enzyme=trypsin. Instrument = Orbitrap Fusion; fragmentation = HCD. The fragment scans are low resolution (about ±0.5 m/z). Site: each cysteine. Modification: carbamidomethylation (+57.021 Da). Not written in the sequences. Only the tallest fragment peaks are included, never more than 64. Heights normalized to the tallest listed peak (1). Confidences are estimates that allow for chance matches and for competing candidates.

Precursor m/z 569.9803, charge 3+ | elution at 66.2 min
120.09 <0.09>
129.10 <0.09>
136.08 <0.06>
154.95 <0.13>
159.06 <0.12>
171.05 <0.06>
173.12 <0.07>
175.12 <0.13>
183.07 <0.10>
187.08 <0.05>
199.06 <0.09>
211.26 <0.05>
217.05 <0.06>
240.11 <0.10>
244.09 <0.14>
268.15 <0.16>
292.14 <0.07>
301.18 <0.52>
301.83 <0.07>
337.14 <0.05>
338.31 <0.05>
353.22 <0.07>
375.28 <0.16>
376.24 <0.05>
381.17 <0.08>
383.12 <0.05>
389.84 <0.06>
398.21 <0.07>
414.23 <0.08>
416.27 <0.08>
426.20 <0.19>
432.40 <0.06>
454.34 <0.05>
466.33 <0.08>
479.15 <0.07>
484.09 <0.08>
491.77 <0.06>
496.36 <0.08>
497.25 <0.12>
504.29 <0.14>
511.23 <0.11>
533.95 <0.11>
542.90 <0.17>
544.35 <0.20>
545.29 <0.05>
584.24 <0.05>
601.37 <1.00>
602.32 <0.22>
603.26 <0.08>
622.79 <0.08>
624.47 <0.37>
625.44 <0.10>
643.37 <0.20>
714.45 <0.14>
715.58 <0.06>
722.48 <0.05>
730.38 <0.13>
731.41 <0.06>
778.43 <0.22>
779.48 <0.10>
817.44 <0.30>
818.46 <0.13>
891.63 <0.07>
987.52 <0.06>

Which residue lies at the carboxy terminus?
That is arginine (R).

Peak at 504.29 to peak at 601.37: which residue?
It works out to 97.08, which fits proline (P) (residue mass 97.05).

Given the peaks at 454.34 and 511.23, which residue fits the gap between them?
The gap amounts to 56.89; the matching residue is glycine (G) at residue mass 57.02.

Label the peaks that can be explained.
m/z 175.12: y1+ +R
m/z 375.28: y3+ +TV
m/z 504.29: y4+ +E
m/z 601.37: y5+ +P
m/z 301.18: y5++
m/z 730.38: y6+ +E
m/z 817.44: y7+ +S
m/z 987.52: y9+ +GL
m/z 542.90: y10++ +P
m/z 244.09: b2+ +KD
m/z 171.05: b3++ +P
m/z 454.34: b4+ +I
m/z 511.23: b5+ +G
m/z 624.47: b6+ +L
m/z 778.43: b8+ +PG
m/z 389.84: b8++
m/z 891.63: b9+ +L
m/z 533.95: y10-H2O++
m/z 376.24: y3+ isotope
m/z 602.32: y5+ isotope
m/z 625.44: b6+ isotope
m/z 731.41: y6+ isotope
m/z 779.48: b8+ isotope
m/z 818.46: y7+ isotope

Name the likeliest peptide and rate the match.
KDPIGLPGLSEPETVR, very high, 99%

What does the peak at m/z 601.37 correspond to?
The signal at m/z 601.37 is annotated y5+: the last 5 residues (PETVR), charge 1+.

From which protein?
glycine dehydrogenase (aminomethyl-transferring) (gcvPB, A0A7Y7UQV4, Sphingomonas sanguinis), residues 66 to 81; it is shared, with other genes numbering 3.

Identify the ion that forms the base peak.
Ion: y5+. m/z: 601.37. Corresponds to the last 5 residues (PETVR), charge 1+.

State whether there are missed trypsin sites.
The number of missed sites is 1: after K1.